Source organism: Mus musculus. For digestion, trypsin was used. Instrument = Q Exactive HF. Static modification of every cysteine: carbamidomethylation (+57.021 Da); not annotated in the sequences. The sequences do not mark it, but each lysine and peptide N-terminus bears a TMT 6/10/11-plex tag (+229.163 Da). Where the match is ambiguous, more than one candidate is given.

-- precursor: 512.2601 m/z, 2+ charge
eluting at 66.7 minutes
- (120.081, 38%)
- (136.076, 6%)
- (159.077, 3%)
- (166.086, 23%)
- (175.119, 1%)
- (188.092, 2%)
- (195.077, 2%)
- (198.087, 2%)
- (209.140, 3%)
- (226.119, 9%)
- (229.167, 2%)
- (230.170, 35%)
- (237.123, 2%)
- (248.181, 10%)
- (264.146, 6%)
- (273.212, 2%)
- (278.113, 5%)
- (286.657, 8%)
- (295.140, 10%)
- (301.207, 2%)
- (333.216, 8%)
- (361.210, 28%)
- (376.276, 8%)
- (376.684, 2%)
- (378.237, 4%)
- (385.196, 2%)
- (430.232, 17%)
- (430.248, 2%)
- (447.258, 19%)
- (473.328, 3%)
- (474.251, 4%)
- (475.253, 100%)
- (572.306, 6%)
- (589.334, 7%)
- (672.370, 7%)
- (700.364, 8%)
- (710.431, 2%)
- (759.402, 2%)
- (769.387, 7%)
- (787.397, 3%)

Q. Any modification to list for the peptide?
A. Negative.

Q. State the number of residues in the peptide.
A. Length: 7 residues.

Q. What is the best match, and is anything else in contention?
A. MNPQSAF
Estimated confidence: very strong

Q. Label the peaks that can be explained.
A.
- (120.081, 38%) immonium F
- (136.076, 6%) ?
- (159.077, 3%) internal SA
- (166.086, 23%) y1
- (175.119, 1%) ?
- (188.092, 2%) ?
- (195.077, 2%) ?
- (198.087, 2%) ?
- (209.140, 3%) ?
- (226.119, 9%) internal PQ
- (229.167, 2%) ?
- (230.170, 35%) cleaved tag
- (237.123, 2%) y2
- (248.181, 10%) ?
- (264.146, 6%) ?
- (273.212, 2%) ?
- (278.113, 5%) ?
- (286.657, 8%) ?
- (295.140, 10%) ?
- (301.207, 2%) ?
- (333.216, 8%) a1
- (361.210, 28%) b1
- (376.276, 8%) ?
- (376.684, 2%) ?
- (378.237, 4%) ?
- (385.196, 2%) ?
- (430.232, 17%) ?
- (430.248, 2%) ?
- (447.258, 19%) a2
- (473.328, 3%) ?
- (474.251, 4%) ?
- (475.253, 100%) b2
- (572.306, 6%) b3
- (589.334, 7%) ?
- (672.370, 7%) a4
- (700.364, 8%) b4
- (710.431, 2%) ?
- (759.402, 2%) a5
- (769.387, 7%) b5-H2O
- (787.397, 3%) b5

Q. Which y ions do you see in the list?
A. y1 and y2.

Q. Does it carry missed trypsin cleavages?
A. None.

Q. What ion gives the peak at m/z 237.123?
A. The peak at m/z 237.123 belongs to y2, i.e. the last 2 residues (AF), charge 1+.